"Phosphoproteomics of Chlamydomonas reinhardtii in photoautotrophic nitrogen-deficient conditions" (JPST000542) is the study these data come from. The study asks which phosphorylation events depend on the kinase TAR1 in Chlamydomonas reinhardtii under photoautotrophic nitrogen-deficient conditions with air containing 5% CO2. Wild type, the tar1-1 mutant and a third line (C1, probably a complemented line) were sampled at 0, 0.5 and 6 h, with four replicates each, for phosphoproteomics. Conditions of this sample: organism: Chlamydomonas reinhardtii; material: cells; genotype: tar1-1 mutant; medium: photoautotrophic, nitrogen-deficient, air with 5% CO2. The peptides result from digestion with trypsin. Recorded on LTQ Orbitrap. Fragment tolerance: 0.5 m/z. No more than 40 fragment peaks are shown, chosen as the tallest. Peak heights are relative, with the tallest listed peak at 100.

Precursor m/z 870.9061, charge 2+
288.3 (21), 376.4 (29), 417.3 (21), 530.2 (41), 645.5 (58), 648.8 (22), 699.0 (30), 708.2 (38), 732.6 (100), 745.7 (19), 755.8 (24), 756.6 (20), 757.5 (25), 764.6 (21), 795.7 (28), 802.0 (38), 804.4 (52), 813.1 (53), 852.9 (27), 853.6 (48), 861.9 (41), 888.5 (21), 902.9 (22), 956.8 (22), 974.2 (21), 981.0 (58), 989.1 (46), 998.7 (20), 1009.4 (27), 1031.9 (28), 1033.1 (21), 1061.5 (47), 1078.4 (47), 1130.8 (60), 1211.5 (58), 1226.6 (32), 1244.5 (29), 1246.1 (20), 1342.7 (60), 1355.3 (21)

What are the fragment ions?
y2+	288.3
y3+	417.3
y4+	530.2
y5+	645.5
y6+	732.6
y9+	1061.5
y11+	1342.7
b9+	1009.4
b11+	1211.5
y11-H3PO4+	1244.5
y13-H3PO4++	708.2
y14-H3PO4++	764.6
b10-H3PO4+	998.7
b10-H2O+	1078.4
b12-H3PO4+	1226.6
parent-H2O++	861.9

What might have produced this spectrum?
DLGINS(+79.97)SELSDLELR
Reliability: 90%
Competing matches: DLGINSS(+79.97)ELSDLELR, 5%
The fragments leave the site open.

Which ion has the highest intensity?
m/z 732.6 is due to y6+, that is, the last 6 residues (SDLELR), charge 1+.

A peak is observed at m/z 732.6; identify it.
Ion y6+ is the peak at m/z 732.6: the last 6 residues (SDLELR), charge 1+.

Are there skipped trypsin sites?
No.

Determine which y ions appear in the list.
y2, y3, y4, y5, y6, y9 and y11.